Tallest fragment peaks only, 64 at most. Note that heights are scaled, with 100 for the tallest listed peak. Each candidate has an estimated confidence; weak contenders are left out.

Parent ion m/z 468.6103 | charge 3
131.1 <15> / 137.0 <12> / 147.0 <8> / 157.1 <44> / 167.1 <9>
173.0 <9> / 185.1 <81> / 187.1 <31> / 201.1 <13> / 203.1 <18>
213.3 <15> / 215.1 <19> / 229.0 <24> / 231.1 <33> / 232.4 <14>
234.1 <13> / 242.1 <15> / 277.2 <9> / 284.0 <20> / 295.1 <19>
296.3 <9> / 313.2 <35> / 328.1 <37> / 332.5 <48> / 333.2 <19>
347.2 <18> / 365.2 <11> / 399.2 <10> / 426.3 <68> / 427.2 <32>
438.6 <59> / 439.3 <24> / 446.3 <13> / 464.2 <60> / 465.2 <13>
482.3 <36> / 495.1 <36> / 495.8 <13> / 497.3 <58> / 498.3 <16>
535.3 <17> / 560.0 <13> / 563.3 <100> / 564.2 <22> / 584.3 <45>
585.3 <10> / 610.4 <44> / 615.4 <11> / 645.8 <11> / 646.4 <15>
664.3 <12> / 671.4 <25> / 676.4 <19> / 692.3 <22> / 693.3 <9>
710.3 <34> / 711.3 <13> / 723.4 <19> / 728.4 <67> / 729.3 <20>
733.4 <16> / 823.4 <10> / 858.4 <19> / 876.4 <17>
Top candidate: K(+8.01)PMVVLGSSALQR(+10.01) [99%]
Calculated monoisotopic mass: 1402.8085 Da
Cleavages seen: 11 of 12
From protein: NADH-ubiquinone oxidoreductase 75 kDa subunit, mitochondrial (NDUFS1, P28331)
Residues: 471-483
Species: Homo sapiens
Observed mass: 1402.809 Da
Peak labels:
157.1,y2++
167.1,y1-H2O+
185.1,y1+
234.1,b2+
295.1,y2-H2O+
313.2,y2+
347.2,b3-H2O+
365.2,b3+
426.3,y3+
446.3,b4-H2O+
464.2,b4+
465.2,b4+ M+1
497.3,y4+
498.3,y4+ M+1
535.3,a5+
563.3,b5+
564.2,b5+ M+1
584.3,y5+
585.3,y5+ M+1
610.4,b12++
671.4,y6+
676.4,b6+
728.4,y7+
729.3,y7+ M+1
733.4,b7+

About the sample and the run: Species sampled: Homo sapiens. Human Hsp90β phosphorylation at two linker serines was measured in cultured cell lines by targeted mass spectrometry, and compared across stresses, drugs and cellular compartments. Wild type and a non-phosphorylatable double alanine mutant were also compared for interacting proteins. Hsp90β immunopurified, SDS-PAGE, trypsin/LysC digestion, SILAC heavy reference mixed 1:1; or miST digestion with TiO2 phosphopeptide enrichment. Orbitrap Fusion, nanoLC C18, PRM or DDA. The mass spectrometer was Orbitrap Fusion. Fragment masses are of low resolution, good to about 0.5 m/z.